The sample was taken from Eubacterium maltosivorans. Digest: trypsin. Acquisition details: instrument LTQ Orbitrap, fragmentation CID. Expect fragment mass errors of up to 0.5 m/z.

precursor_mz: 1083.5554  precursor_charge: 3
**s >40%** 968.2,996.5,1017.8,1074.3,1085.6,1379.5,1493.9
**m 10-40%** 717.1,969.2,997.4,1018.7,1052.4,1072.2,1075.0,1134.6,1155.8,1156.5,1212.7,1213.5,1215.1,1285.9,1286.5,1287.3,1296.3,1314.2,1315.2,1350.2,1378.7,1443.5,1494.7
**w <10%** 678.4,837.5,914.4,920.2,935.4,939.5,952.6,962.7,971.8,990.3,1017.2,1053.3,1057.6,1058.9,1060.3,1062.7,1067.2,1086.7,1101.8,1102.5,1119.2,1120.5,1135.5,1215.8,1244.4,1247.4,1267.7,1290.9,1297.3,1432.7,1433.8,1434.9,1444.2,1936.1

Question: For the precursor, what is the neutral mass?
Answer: Multiplying (m/z − 1.00728) by 3 gives a neutral mass of 3247.644 Da.

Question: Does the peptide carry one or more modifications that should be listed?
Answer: No, none.

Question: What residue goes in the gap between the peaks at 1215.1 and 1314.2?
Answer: The gap comes to 99.1. The residue that fits is valine (V), residue mass 99.1.

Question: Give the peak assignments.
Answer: 1134.6 is y_9 | 1247.4 is y_10 +I | 837.5 is y_14++ | 968.2 is y_16++ +PY | 1017.8 is y_17++ +V | 1074.3 is y_18++ +I | 1155.8 is y_19++ +Y | 1212.7 is y_20++ +N | 1286.5 is y_21++ +F | 1350.2 is y_22++ +Q | 1378.7 is y_23++ +G | 1443.5 is y_24++ +E | 1493.9 is y_25++ +T | 1215.1 is b_10 | 1314.2 is b_11 +V | 1057.6 is b_18++ | 1296.3 is b_11-H2O | 1135.5 is y_9 13C | 1315.2 is b_11 13C

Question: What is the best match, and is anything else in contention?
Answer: YVTEGQFNYIVPYEIANIPEAKEEYIR [strong, 90%]

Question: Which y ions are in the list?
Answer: y9, y10, y14, y16, y17, y18, y19, y20, y21, y22, y23, y24 and y25.

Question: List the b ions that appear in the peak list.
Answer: b10, b11 and b18.

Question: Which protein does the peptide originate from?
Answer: Flavin-dependent thymidylate synthase (thyX, A0A4P9C6U2), residues 96 to 122.